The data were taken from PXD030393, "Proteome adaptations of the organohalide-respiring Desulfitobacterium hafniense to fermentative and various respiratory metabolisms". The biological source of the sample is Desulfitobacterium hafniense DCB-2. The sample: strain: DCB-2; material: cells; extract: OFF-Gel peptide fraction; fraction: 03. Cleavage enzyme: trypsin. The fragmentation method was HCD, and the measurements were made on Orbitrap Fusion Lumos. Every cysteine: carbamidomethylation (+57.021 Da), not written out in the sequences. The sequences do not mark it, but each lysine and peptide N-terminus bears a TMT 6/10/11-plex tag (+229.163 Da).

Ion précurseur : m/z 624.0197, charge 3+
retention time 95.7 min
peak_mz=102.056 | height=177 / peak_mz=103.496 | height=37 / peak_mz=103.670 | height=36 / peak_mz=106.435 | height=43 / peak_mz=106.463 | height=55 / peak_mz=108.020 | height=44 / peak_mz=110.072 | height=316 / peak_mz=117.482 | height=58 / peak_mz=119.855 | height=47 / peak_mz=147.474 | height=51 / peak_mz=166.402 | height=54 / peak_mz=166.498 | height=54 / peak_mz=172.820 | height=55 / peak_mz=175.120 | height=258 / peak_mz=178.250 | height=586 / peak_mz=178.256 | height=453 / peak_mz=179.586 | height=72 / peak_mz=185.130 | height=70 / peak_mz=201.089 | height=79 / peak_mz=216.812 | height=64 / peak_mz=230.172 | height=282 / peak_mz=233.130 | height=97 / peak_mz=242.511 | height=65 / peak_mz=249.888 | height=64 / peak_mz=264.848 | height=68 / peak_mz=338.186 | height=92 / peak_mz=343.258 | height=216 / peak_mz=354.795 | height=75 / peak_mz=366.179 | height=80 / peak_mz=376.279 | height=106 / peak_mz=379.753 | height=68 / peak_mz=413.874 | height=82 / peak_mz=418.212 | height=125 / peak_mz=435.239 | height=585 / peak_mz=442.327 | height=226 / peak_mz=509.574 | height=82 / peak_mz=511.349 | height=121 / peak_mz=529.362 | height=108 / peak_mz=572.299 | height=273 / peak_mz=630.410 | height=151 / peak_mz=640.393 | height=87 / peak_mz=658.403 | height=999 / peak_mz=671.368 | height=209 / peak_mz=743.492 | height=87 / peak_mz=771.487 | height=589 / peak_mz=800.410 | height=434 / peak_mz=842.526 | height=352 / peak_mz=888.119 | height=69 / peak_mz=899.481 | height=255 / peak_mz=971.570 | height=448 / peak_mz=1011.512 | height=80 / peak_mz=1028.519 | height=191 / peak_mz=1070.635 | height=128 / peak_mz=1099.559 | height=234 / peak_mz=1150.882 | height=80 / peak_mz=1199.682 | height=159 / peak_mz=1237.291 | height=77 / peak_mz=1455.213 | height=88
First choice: LVSELAEVEVHPYR, probability 0.99
Mods: only the fixed ones; Elemental formula: C82[13C]4H137N20[15N]O25; Monoisotopic mass: 1869.0199 Da; Matched intensity: 72%; Cleavages seen: 13 of 13; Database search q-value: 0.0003; Specificity: one end was not made by the enzyme
Peak annotations:
peak_mz=102.056 | height=177 | ion=imm. E / peak_mz=103.496 | height=37 | ion=? / peak_mz=103.670 | height=36 | ion=? / peak_mz=106.435 | height=43 | ion=? / peak_mz=106.463 | height=55 | ion=? / peak_mz=108.020 | height=44 | ion=? / peak_mz=110.072 | height=316 | ion=imm. H / peak_mz=117.482 | height=58 | ion=? / peak_mz=119.855 | height=47 | ion=? / peak_mz=147.474 | height=51 | ion=? / peak_mz=166.402 | height=54 | ion=? / peak_mz=166.498 | height=54 | ion=? / peak_mz=172.820 | height=55 | ion=? / peak_mz=175.120 | height=258 | ion=y1 / peak_mz=178.250 | height=586 | ion=? / peak_mz=178.256 | height=453 | ion=? / peak_mz=179.586 | height=72 | ion=? / peak_mz=185.130 | height=70 | ion=int(LA) / peak_mz=201.089 | height=79 | ion=int(AE) / peak_mz=216.812 | height=64 | ion=? / peak_mz=230.172 | height=282 | ion=cleaved tag / peak_mz=233.130 | height=97 | ion=? / peak_mz=242.511 | height=65 | ion=? / peak_mz=249.888 | height=64 | ion=? / peak_mz=264.848 | height=68 | ion=? / peak_mz=338.186 | height=92 | ion=y2 / peak_mz=343.258 | height=216 | ion=b1 / peak_mz=354.795 | height=75 | ion=? / peak_mz=366.179 | height=80 | ion=int(EVH) / peak_mz=376.279 | height=106 | ion=? / peak_mz=379.753 | height=68 | ion=? / peak_mz=413.874 | height=82 | ion=? / peak_mz=418.212 | height=125 | ion=y3-NH3 / peak_mz=435.239 | height=585 | ion=y3 / peak_mz=442.327 | height=226 | ion=b2 / peak_mz=509.574 | height=82 | ion=? / peak_mz=511.349 | height=121 | ion=b3-H2O / peak_mz=529.362 | height=108 | ion=b3 / peak_mz=572.299 | height=273 | ion=y4 / peak_mz=630.410 | height=151 | ion=a4 / peak_mz=640.393 | height=87 | ion=b4-H2O / peak_mz=658.403 | height=999 | ion=b4 / peak_mz=671.368 | height=209 | ion=y5 / peak_mz=743.492 | height=87 | ion=a5 / peak_mz=771.487 | height=589 | ion=b5 / peak_mz=800.410 | height=434 | ion=y6 / peak_mz=842.526 | height=352 | ion=b6 / peak_mz=888.119 | height=69 | ion=? / peak_mz=899.481 | height=255 | ion=y7 / peak_mz=971.570 | height=448 | ion=b7 / peak_mz=1011.512 | height=80 | ion=? / peak_mz=1028.519 | height=191 | ion=y8 / peak_mz=1070.635 | height=128 | ion=b8 / peak_mz=1099.559 | height=234 | ion=y9 / peak_mz=1150.882 | height=80 | ion=? / peak_mz=1199.682 | height=159 | ion=b9 / peak_mz=1237.291 | height=77 | ion=? / peak_mz=1455.213 | height=88 | ion=?